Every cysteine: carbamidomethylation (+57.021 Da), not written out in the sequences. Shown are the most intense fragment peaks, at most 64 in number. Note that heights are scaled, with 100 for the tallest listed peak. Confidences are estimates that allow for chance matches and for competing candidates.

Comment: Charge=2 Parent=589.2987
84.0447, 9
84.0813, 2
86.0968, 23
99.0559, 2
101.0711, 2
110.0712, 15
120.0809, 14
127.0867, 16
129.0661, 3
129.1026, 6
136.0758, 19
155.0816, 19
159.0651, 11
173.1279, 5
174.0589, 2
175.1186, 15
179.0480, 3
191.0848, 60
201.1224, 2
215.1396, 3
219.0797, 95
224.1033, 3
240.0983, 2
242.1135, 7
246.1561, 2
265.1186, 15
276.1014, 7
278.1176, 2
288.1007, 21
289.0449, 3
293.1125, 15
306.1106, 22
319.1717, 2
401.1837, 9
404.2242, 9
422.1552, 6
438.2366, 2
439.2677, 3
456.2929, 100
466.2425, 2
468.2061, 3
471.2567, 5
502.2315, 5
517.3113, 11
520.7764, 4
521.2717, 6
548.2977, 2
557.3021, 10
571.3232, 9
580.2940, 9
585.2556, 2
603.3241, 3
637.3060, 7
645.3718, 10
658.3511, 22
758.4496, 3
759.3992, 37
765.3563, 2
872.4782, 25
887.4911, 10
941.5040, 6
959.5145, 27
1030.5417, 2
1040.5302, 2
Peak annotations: 86.0968 imm L/I, 155.0816 b2-CH4SO, 173.1279 int SL-CO, 175.1186 y1, 191.0848 a2, 201.1224 int SL, 215.1396 int LT, 219.0797 b2, 242.1135 b3-CH4SO, 246.1561 y2, 278.1176 a3, 288.1007 b3-H2O, 306.1106 b3, 401.1837 b4-H2O, 439.2677 y4-NH3, 456.2929 y4, 471.2567 y9-H2O++, 502.2315 b5-H2O, 557.3021 precursor-CH4SO++, 571.3232 y5, 580.2940 precursor-H2O++, 658.3511 y6, 759.3992 y7, 872.4782 y8, 941.5040 y9-H2O, 959.5145 y9
Best hit: M[Oxidation]ASLTSDPLAR (99%)
Modifications: oxidation on M1; Monoisotopic mass: 1176.5809 Da; Precursor mass error: +1.7 ppm; Source protein: Arginine-glutamic acid dipeptide repeats protein (RERE, Q9P2R6); Protein positions: 1406-1416; Species: Homo sapiens

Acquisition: The sample analysed here came from Homo sapiens. Digested with trypsin. The data were collected using HCD fragmentation.